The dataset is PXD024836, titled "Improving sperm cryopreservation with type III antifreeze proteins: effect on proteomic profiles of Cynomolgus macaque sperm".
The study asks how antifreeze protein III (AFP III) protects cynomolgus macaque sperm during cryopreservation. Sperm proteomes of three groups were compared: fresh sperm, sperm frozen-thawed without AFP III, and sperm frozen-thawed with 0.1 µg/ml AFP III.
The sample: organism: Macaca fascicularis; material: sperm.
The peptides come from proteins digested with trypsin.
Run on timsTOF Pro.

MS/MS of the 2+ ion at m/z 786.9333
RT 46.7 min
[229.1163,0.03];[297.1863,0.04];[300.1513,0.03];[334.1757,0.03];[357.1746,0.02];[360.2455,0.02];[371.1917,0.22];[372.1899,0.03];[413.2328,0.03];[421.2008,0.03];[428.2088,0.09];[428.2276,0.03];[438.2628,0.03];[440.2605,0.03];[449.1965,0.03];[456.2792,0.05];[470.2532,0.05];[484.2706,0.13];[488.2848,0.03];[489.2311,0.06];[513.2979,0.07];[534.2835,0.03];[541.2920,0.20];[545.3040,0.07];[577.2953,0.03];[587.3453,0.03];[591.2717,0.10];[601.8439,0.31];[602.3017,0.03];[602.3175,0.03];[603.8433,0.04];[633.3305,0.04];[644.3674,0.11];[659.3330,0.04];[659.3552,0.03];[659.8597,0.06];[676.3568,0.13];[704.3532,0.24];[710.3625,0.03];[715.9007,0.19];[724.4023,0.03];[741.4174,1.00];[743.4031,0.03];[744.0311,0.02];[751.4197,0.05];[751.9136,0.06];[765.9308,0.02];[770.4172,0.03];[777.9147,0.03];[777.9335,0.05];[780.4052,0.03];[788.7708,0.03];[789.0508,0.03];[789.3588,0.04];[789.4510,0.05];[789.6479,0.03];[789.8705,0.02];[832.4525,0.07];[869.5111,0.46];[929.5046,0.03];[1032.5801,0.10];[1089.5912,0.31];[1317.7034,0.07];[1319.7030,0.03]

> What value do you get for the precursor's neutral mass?
Computed: 1571.852 Da. Method: (m/z − 1.00728) × 2.

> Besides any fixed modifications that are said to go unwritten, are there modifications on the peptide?
None.

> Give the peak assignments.
229.12 is int. LD, 300.15 is int. ALD, 334.18 is int. LGY, 357.17 is int. GVEA, 371.19 is b4, 413.23 is int. ALDL, 449.20 is int. DLGY, 456.28 is a5, 484.27 is b5, 488.28 is y4, 513.30 is a6, 534.28 is b11-H2O²⁺, 541.29 is b6, 545.30 is y10²⁺, 587.35 is y5, 601.84 is y11²⁺, 644.37 is y6, 659.36 is y12²⁺, 676.36 is a7, 704.35 is b7, 715.90 is y13²⁺, 724.40 is y7-NH3, 741.42 is y7, 751.42 is y14²⁺, 777.93 is p-H2O²⁺, 832.45 is b8, 869.51 is y8, 929.50 is b9, 1032.58 is y9, 1089.59 is y10, 1317.70 is y12

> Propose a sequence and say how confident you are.
* AALDLGYKPGVEAIR: 99%

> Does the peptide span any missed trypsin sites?
The peptide contains none.